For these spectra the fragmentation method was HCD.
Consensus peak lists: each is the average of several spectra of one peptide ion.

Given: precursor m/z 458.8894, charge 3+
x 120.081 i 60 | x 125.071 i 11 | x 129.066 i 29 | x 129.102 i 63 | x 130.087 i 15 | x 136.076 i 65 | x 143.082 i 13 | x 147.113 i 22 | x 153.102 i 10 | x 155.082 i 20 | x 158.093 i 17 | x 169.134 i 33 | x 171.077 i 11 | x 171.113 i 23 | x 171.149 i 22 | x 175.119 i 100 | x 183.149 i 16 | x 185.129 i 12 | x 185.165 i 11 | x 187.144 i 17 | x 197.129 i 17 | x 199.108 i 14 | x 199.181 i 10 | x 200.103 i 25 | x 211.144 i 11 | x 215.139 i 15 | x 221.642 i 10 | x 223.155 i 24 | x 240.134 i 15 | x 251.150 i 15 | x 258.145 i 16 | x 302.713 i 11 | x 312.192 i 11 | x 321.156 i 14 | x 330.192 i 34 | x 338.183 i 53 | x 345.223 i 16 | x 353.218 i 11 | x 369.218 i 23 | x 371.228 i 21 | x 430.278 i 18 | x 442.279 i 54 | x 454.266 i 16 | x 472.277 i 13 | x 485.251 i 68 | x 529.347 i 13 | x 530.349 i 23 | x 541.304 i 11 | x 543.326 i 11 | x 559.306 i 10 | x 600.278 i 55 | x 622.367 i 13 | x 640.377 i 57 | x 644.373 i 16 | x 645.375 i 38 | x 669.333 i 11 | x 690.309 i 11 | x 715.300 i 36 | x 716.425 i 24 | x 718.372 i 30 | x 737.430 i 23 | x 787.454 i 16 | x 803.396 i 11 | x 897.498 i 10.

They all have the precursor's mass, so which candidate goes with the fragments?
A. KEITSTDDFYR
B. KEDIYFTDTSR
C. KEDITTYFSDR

It is A, KEITSTDDFYR. Matched b and y ions stand at 9 for A, 2 for B and 2 for C.

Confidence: very strong, 99%
Assignments: imm F (120.081) | imm Y (136.076) | y(1)-NH3+ (158.093) | y(1)+ (175.119) | b(2)-H2O+ (240.134) | b(2)+ (258.145) | y(2)-NH3+ (321.156) | y(2)+ (338.183) | b(3)-H2O+ (353.218) | b(3)+ (371.228) | b(4)-H2O+ (454.266) | b(4)+ (472.277) | y(3)+ (485.251) | b(5)-H2O+ (541.304) | b(5)+ (559.306) | y(4)+ (600.278) | y(5)+ (715.300)